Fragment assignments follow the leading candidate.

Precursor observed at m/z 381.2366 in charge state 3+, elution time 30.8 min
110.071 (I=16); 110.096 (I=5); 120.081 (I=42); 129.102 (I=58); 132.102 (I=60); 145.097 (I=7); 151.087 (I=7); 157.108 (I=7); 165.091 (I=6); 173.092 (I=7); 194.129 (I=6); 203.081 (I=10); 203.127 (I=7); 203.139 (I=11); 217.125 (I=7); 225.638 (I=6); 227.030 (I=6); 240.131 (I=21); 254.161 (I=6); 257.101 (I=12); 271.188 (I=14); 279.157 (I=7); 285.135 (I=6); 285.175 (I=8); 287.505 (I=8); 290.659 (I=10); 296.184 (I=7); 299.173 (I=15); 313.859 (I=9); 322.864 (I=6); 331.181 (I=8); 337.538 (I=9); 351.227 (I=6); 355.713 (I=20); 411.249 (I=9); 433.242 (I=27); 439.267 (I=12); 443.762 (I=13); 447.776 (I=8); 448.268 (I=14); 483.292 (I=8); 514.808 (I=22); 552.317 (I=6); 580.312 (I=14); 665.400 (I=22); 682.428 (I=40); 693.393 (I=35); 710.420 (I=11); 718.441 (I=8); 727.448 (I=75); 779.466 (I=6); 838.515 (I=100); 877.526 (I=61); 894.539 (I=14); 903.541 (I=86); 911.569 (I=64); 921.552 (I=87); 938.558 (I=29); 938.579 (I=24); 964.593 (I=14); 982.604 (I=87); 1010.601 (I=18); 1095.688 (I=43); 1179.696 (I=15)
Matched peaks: 132.10 y1, 203.14 y2, 157.11 b2^2, 225.64 b3^2, 299.17 b4^2, 710.42 b5, 355.71 b5^2, 838.52 b6, 1010.60 b8, 296.18 b2-NH3, 433.24 b3-NH3, 217.13 b3-NH3^2, 580.31 b4-NH3, 290.66 b4-NH3^2, 693.39 b5-NH3, 411.25 b6-NH3^2, 921.55 b7-H2O, 682.43 a5, 982.60 a8, 110.07 immonium H, 120.08 immonium F
Proposed peptide: RRHFLKTAL (confidence 99%)
PTMs: none | Calculated mass: 1140.6880 Da | Mass error: -0.0 ppm | Matched intensity: 45% | Backbone bonds with an ion: 7 of 8 | Source protein: Dynamin-like GTPase OPA1, mitochondrial (OPA1, O60313) | Location: 842-850 | Taxon: Homo sapiens | Residues the ladder does not order: none

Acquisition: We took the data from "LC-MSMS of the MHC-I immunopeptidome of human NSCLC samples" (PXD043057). organism=Homo sapiens. Recorded for this sample: material: lung tumor tissue; clinical group: non-small cell lung carcinoma; extract: MHC class I immunoprecipitation (W6/32), eluted peptides. Proteolytic digestion was not part of the sample preparation. The instrument was orbitrap.